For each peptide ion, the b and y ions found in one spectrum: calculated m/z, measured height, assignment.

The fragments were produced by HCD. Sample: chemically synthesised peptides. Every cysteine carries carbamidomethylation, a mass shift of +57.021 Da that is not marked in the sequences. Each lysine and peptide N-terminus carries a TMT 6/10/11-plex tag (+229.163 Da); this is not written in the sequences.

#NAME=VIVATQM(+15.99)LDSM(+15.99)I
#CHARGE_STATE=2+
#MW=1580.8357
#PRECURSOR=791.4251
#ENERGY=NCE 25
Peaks
279.137[0.94] (y2)
366.169[0.90] (y3)
442.323[0.49] (b2)
481.196[0.32] (y4)
541.391[0.97] (b3)
594.280[0.21] (y5)
612.428[0.71] (b4)
713.476[0.65] (b5)
741.316[0.29] (y6)
841.534[1.00] (b6)
988.570[0.94] (b7)
1101.654[0.71] (b8)
1216.681[0.75] (b9)
1303.713[0.54] (b10)

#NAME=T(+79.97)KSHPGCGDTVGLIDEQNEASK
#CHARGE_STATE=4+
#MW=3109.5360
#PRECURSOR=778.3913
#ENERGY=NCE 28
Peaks
376.276[0.43] (y1)
411.184[0.04] (b1)
463.308[0.97] (y2)
493.567[0.03] (b9(3+))
496.770[0.18] (b4(2+))
527.250[0.07] (b10(3+))
534.345[1.00] (y3)
560.272[0.05] (b11(3+))
579.279[0.54] (b12(3+))
616.974[0.18] (b13(3+))
654.669[0.06] (b14(3+))
663.387[0.38] (y4)
693.011[0.26] (b15(3+))
736.025[0.16] (b16(3+))
739.847[0.15] (b9(2+))
777.430[0.46] (y5)
790.371[0.06] (b10(2+))
816.726[0.08] (b18(3+))
839.905[0.12] (b11(2+))
859.740[0.15] (b19(3+))
868.416[0.44] (b12(2+))
905.489[0.08] (y6)
924.958[0.41] (b13(2+))
981.500[0.22] (b14(2+))
992.533[0.06] (b4)
1039.013[0.16] (b15(2+))
1089.586[0.04] (b5)
1103.534[0.07] (b16(2+))
1149.558[0.08] (y8)

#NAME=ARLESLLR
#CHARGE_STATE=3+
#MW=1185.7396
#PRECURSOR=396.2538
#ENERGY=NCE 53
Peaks
175.119[1.00] (y1)
229.158[0.29] (b2(2+))
285.700[0.03] (b3(2+))
288.203[0.16] (y2)
301.207[0.43] (b1)
350.221[0.14] (b4(2+))
393.737[0.03] (b5(2+))
401.287[0.05] (y3)
457.308[0.02] (b2)
488.319[0.11] (y4)
617.362[0.05] (y5)
699.435[0.02] (b4)
730.446[0.03] (y6)

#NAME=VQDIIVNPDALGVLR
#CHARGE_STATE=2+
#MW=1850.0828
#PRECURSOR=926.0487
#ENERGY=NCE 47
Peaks
175.119[0.58] (y1)
288.203[0.09] (y2)
329.239[0.44] (b1)
387.271[0.03] (y3)
444.293[0.07] (y4)
457.297[0.16] (b2)
557.377[0.03] (y5)
572.324[1.00] (b3)
628.414[0.43] (y6)
685.408[0.31] (b4)
743.441[0.01] (y7)
798.492[0.20] (b5)
840.494[0.04] (y8)
897.561[0.06] (b6)
954.537[0.02] (y9)
1011.604[0.04] (b7)
1053.605[0.02] (y10)
1166.689[0.01] (y11)
1279.773[0.03] (y12)

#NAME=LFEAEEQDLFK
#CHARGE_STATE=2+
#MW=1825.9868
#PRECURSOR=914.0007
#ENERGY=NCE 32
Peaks
343.254[0.72] (b1)
376.276[0.65] (y1)
490.323[0.37] (b2)
523.344[0.43] (y2)
619.365[0.67] (b3)
636.428[1.00] (y3)
690.402[0.32] (b4)
742.877[0.02] (y10(2+))
751.455[0.27] (y4)
819.445[0.44] (b5)
879.514[0.28] (y5)
948.488[0.37] (b6)
1008.556[0.32] (y6)
1076.546[0.19] (b7)
1137.599[0.27] (y7)
1191.573[0.90] (b8)
1208.636[0.44] (y8)
1304.657[0.33] (b9)
1337.679[0.25] (y9)
1451.726[0.25] (b10)
1484.747[0.52] (y10)

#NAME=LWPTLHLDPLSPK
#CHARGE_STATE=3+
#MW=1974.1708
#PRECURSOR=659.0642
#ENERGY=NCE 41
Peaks
237.168[0.03] (y2(2+))
343.254[0.44] (b1)
376.276[0.35] (y1)
473.328[1.00] (y2)
489.292[0.11] (b6(2+))
529.334[0.57] (b2)
545.834[0.02] (b7(2+))
560.361[0.38] (y3)
603.348[0.12] (b8(2+))
626.386[0.03] (b3)
673.445[0.08] (y4)
727.434[0.38] (b4)
770.497[0.34] (y5)
840.518[0.39] (b5)
885.524[0.05] (y6)
977.577[0.02] (b6)
998.608[0.01] (y7)
1205.688[0.01] (b8)